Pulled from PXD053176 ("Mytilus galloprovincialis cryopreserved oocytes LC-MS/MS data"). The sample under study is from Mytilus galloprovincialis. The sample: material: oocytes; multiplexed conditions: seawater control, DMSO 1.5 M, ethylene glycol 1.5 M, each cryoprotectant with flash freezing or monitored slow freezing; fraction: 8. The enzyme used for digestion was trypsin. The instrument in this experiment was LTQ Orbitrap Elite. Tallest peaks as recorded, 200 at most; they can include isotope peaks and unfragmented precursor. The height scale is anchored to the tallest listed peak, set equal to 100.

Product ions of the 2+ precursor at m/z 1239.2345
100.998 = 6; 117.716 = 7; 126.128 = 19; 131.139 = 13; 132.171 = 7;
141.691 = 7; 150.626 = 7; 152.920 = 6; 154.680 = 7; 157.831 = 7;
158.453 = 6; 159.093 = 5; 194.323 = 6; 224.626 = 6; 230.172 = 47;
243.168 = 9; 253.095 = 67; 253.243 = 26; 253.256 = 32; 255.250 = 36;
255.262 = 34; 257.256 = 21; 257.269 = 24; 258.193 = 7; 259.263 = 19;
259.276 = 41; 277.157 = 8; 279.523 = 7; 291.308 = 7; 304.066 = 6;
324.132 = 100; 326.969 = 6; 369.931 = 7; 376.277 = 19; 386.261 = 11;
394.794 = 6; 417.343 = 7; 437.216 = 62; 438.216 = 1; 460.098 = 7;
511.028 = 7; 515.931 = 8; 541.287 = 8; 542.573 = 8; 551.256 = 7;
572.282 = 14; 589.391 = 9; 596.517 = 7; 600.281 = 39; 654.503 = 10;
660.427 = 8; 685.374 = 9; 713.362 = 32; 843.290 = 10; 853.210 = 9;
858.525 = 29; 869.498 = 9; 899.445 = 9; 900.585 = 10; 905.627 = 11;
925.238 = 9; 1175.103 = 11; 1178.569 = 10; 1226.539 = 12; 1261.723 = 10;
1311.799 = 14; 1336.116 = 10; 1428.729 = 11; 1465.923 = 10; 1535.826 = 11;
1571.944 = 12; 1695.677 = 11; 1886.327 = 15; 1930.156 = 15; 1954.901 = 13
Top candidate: DHALYLWIHLK[+229.1629]PTANVK[+229.1629]
P(correct): 0.99
Mods: a TMT 6/10/11-plex tag on K11 and a TMT 6/10/11-plex tag on K17 | Monoisotopic mass: 2476.4360 Da | Matched intensity: 43% | Cleavages seen: 11 of 16 | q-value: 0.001 | From protein: Dyp-type peroxidase C-terminal domain-containing protein (MGAL_10B038734, A0A8B6GYJ9) | Position in protein: 92-108
Interpreted peaks:
y1: 376.277
y3: 589.391
y4: 660.427
y6: 858.525
y9: 1465.923
b2: 253.095
b3: 324.132
b4: 437.216
b5: 600.281
b6: 713.362
b7: 899.445
a5: 572.282
a6: 685.374
Imm-W: 159.093
tag ion: 230.172
reporter ion: 126.128
reporter ion: 131.139
b4 isotope: 438.216